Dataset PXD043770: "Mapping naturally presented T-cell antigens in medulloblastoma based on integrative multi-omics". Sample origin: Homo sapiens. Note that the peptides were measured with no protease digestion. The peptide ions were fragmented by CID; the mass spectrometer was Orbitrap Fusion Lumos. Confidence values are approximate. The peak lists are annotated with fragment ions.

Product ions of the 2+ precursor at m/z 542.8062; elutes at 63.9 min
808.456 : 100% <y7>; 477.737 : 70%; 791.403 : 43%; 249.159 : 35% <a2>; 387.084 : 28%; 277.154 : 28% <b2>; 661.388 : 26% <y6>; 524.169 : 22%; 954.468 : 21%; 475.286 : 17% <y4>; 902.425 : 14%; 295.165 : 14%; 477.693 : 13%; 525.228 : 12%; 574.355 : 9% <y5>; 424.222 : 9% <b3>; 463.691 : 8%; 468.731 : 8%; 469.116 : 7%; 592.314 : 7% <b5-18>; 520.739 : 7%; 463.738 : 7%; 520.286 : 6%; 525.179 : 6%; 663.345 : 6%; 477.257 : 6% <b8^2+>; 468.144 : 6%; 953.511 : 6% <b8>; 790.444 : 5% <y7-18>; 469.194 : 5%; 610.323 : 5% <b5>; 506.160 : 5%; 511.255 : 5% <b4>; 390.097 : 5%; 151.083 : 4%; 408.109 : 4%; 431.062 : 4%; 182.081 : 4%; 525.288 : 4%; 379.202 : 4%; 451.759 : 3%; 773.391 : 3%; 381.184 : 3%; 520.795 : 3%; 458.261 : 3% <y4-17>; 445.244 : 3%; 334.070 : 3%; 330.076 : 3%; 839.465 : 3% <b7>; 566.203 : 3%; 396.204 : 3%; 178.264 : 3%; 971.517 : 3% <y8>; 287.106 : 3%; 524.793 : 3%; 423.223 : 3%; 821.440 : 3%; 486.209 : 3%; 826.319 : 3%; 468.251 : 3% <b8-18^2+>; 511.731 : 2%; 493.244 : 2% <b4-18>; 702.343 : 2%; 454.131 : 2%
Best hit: LYFSVKTNI
Confidence: 99%
Modifications: none
Calculated monoisotopic mass: 1083.5964 Da
Measured neutral mass: 1083.598 Da
Order not fixed by the main ion series: K6-T7
Probable second peptide in the scan: HPVSLEQYL [z=2] - y2 295.165, y3 423.223, b6 663.345, b7 791.403, b8 954.468